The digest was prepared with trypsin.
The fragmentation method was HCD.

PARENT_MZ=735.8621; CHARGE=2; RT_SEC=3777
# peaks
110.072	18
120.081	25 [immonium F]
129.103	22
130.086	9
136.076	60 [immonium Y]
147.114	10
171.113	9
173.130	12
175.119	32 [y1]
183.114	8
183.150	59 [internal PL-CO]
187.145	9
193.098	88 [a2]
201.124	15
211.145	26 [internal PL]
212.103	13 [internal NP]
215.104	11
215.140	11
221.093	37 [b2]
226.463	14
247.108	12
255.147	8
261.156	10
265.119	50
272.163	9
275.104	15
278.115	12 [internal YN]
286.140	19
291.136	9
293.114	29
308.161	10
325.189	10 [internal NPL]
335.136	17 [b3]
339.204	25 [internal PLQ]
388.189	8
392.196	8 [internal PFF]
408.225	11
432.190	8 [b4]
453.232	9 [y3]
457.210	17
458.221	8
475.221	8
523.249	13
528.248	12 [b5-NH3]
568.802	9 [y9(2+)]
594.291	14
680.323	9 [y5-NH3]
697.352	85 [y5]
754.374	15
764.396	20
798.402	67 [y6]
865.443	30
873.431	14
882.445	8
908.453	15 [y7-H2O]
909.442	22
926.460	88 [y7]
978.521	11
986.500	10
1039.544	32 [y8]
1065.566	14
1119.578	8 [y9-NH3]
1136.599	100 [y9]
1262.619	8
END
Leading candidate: GYNPLQTPFFMR (0.99)
Modifications: none | Molecular formula: C69H99N17O17S | Explained intensity: 61% | Bond coverage: 8 of 11 | Stretches of unproven order: G1-Y2, P8-F9, F10-M11
Likely also present: EYLSITGLADFNK (2+, m/z 735.88): y1 147.114, y2 261.156, b2 293.114, y3 408.225, y5 594.291, y7 764.396, y8 865.443, y10 1065.566